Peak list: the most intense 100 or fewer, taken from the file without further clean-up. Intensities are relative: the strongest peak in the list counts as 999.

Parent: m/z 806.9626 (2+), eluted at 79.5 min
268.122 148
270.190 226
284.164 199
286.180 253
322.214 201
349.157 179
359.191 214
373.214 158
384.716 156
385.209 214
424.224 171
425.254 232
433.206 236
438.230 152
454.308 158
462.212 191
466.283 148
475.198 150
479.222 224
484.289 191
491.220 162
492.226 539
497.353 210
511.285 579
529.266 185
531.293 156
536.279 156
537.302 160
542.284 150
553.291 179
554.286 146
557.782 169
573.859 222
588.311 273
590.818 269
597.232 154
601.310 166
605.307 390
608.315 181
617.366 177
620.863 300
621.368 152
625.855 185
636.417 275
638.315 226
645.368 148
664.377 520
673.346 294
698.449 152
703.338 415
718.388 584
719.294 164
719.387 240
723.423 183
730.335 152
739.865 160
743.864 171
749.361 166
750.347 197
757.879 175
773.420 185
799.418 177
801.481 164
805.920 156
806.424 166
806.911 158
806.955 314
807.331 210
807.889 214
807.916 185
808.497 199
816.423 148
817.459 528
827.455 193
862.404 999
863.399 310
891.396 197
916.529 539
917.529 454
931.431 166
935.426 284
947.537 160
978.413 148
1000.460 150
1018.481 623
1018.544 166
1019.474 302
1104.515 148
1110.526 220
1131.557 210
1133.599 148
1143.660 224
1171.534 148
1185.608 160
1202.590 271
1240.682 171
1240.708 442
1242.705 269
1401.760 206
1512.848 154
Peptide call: TLASPNIVVILC(pam)GNK
Probability: 0.99
Modified residues: propionamide on C12
Molecular formula: C71H125N19O21S
Calculated monoisotopic mass: 1611.9018 Da
Mass error: +5.5 ppm
Explained intensity: 25%
Bonds covered: 8 of 14
Protein match: Ras-related protein Rab-4B (RAB4B, P61018)
Order not fixed by the main ion series: T1-A3, N6-I7, C12-K15
Peaks accounted for:
- 286.180: b3
- 373.214: b4
- 475.198: y4-NH3
- 492.226: y4
- 605.307: y5
- 620.863: y11(2+)
- 621.368: y11(2+) M+1
- 664.377: y12(2+)
- 718.388: y6
- 719.387: y6 M+1
- 806.955: parent(2+)
- 817.459: y7
- 916.529: y8
- 917.529: y8 M+1
- 1143.660: y10
- 1240.708: y11

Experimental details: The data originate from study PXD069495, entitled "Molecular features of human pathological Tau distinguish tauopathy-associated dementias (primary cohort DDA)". Sample organism: Homo sapiens. Recorded for this sample: material: cerebral cortex; clinical group: chronic traumatic encephalopathy; extract: sarkosyl-insoluble fraction. For digestion, trypsin was used. What were the spectra measured on? timsTOF Pro.